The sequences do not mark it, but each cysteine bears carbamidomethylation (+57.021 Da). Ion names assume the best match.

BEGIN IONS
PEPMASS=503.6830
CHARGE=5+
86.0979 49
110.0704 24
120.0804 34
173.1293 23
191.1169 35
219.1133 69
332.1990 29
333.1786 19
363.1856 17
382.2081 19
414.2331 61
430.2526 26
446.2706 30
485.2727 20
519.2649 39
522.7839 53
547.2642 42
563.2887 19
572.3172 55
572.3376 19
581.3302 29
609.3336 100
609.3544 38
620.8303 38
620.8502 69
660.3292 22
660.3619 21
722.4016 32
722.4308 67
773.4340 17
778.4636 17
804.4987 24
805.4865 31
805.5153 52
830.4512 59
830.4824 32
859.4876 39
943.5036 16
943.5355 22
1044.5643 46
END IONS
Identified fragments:
446.2706,y4
609.3336,y5
722.4308,y6
859.4876,y7
1044.5643,y9
522.7839,y9++
572.3172,y10++
620.8502,y11++
414.2331,y11+++
219.1133,b2
332.1990,b3
581.3302,b11++
485.2727,y8-H2O++
191.1169,a2
382.2081,internal PVGQ
547.2642,internal PSPQH
86.0979,Imm-L/I
110.0704,Imm-H
120.0804,Imm-F
Matches:
- FALPSPQHILGLPVGQHIYLSAR | 0.90
Chemical formula: C118H184N32O29; Mass error: -4.8 ppm; Share of listed intensity explained: 60%; Bond coverage: 10 of 22; Source protein: NADH-cytochrome b5 reductase 3 (CYB5R3, P00387); Residues: 62-84; Species: Homo sapiens; Neutral mass: 2513.379 Da

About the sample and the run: The sample was obtained from Homo sapiens. The proteins had been digested by trypsin. The experiment used TripleTOF 5600 as its mass spectrometer.